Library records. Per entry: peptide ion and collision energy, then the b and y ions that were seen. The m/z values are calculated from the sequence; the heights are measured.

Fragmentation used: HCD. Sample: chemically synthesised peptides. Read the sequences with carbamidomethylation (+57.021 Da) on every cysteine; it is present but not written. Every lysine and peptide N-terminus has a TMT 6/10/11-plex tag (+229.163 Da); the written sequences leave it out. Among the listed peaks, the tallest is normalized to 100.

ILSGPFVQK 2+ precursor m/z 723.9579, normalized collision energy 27
mz 343.254 intensity 100 (b1)
mz 376.276 intensity 66 (y1)
mz 456.338 intensity 70 (b2)
mz 504.334 intensity 36 (y2)
mz 543.370 intensity 45 (b3)
mz 552.834 intensity 7 (y8++)
mz 600.392 intensity 32 (b4)
mz 603.403 intensity 11 (y3)
mz 847.524 intensity 31 (y5)
mz 904.545 intensity 34 (y6)
mz 943.581 intensity 16 (b7)
mz 991.577 intensity 44 (y7)
mz 1071.640 intensity 22 (b8)
mz 1104.661 intensity 41 (y8)

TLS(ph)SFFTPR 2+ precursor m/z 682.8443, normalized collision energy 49
mz 175.119 intensity 97 (y1)
mz 272.172 intensity 100 (y2)
mz 331.218 intensity 98 (b1)
mz 373.219 intensity 18 (y3)
mz 444.302 intensity 35 (b2)
mz 520.288 intensity 10 (y4)
mz 667.356 intensity 12 (y5)
mz 754.388 intensity 10 (y6)

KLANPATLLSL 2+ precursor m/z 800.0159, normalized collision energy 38
mz 219.134 intensity 5 (y2)
mz 491.826 intensity 10 (b5++)
mz 527.345 intensity 49 (b6++)
mz 577.869 intensity 100 (b7++)
mz 587.428 intensity 3 (b1)
mz 634.411 intensity 29 (b8++)
mz 690.953 intensity 6 (b9++)
mz 700.512 intensity 2 (b2)
mz 734.469 intensity 2 (b10++)
mz 771.549 intensity 4 (b3)
mz 885.592 intensity 13 (b4)
mz 1053.682 intensity 4 (b6)
mz 1154.730 intensity 4 (b7)
mz 1267.814 intensity 2 (b8)

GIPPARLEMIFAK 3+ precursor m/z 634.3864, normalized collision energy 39
mz 287.192 intensity 49 (b1)
mz 297.694 intensity 6 (y3++)
mz 376.276 intensity 83 (y1)
mz 400.276 intensity 100 (b2)
mz 411.263 intensity 22 (b6++)
mz 447.313 intensity 34 (y2)
mz 467.805 intensity 2 (b7++)
mz 497.328 intensity 5 (b3)
mz 532.327 intensity 31 (b8++)
mz 594.381 intensity 61 (y3)
mz 597.847 intensity 13 (b9++)
mz 618.870 intensity 3 (y8++)
mz 654.389 intensity 12 (y9++)
mz 665.418 intensity 8 (b5)
mz 702.915 intensity 4 (y10++)
mz 707.465 intensity 19 (y4)
mz 727.923 intensity 12 (b11++)
mz 751.442 intensity 79 (y11++)
mz 763.442 intensity 11 (b12++)
mz 807.984 intensity 6 (y12++)
mz 838.506 intensity 20 (y5)
mz 967.548 intensity 7 (y6)
mz 1080.632 intensity 7 (y7)
mz 1194.687 intensity 2 (b9)

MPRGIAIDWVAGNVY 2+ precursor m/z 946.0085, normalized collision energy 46
mz 182.081 intensity 5 (y1)
mz 281.150 intensity 2 (y2)
mz 361.211 intensity 23 (b1)
mz 484.799 intensity 4 (b7++)
mz 542.313 intensity 100 (b8++)
mz 614.365 intensity 3 (b3)
mz 635.352 intensity 10 (b9++)
mz 671.386 intensity 3 (b4)
mz 684.887 intensity 3 (b10++)
mz 720.405 intensity 1 (b11++)
mz 784.470 intensity 2 (b5)
mz 855.507 intensity 5 (b6)
mz 968.591 intensity 2 (b7)
mz 1083.618 intensity 32 (b8)
mz 1269.698 intensity 2 (b9)

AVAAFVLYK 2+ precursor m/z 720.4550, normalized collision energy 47
mz 301.207 intensity 100 (b1)
mz 376.276 intensity 30 (y1)
mz 400.276 intensity 60 (b2)
mz 471.313 intensity 65 (b3)
mz 539.339 intensity 21 (y2)
mz 542.350 intensity 67 (b4)
mz 652.423 intensity 11 (y3)
mz 689.418 intensity 32 (b5)
mz 751.492 intensity 4 (y4)
mz 788.487 intensity 9 (b6)
mz 898.560 intensity 1 (y5)
mz 901.571 intensity 2 (b7)